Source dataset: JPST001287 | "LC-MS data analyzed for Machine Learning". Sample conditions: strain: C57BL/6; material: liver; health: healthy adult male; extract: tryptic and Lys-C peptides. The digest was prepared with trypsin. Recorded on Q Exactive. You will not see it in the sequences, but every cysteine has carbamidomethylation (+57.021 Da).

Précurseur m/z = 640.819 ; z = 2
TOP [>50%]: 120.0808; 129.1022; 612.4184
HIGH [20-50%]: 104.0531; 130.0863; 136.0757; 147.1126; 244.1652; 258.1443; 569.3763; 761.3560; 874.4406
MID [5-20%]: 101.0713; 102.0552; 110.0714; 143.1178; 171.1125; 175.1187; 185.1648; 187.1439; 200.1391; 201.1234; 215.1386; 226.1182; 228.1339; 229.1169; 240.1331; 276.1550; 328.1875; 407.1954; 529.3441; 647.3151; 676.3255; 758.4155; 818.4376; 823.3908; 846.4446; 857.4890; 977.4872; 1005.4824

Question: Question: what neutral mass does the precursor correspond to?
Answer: Subtract 1.00728 from the m/z and multiply the result by 2: 1279.623 Da.

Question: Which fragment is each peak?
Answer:
- y1, 147.1126
- y2, 276.1550
- y3, 407.1954
- b5, 647.3151
- b6, 761.3560
- b7, 874.4406
- b8, 1005.4824
- y1-18, 129.1022
- y1-17, 130.0863
- y2-18, 258.1443
- a7, 846.4446
- a8, 977.4872
- immonium E, 102.0552
- immonium M, 104.0531
- immonium F, 120.0808

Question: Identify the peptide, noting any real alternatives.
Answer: DRDFLNLMEK - 99%

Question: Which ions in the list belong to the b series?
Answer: b5, b6, b7 and b8.

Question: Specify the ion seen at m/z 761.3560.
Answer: The ion observed at m/z 761.3560 is b6. It represents the first 6 residues (DRDFLN), charge 1+.

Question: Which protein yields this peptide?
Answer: Cytochrome P450 2C37 (Cyp2c37, P56654), residues 191 to 200; the same sequence is also encoded elsewhere (other genes: 1).